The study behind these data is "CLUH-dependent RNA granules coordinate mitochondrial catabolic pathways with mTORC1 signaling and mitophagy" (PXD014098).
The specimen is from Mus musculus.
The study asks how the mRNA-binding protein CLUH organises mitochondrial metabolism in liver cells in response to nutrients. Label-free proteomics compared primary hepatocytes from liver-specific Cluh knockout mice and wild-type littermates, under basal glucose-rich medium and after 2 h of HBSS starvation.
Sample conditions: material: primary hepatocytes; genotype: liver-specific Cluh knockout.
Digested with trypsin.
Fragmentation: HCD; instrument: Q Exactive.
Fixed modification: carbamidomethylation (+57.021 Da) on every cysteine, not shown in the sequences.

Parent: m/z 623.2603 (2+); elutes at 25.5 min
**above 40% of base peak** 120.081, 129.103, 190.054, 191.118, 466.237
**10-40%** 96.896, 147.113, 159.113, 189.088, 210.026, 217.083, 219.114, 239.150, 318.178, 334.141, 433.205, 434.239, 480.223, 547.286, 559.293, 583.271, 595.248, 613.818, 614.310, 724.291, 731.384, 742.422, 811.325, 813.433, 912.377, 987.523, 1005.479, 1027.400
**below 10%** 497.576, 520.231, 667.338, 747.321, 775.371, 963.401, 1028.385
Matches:
1) FADTSEDGM[+15.9949]TR (confidence 90%)
Matched intensity: 46%
Protein's organism: Mus musculus
Precursor neutral mass: 1244.506 Da
Residues whose order the peaks leave open: F1-A2, G8-R11
Fragment ions: F immonium = 120.081 | int(TS) = 189.088 | a2 = 191.118 | int(DT) = 217.083 | b2 = 219.114 | b3 = 334.141 | y4 = 480.223 | y5 = 595.248 | y6 = 724.291 | y7 = 811.325 | y8 = 912.377 | y9-CH4SO = 963.401 | y9 = 1027.400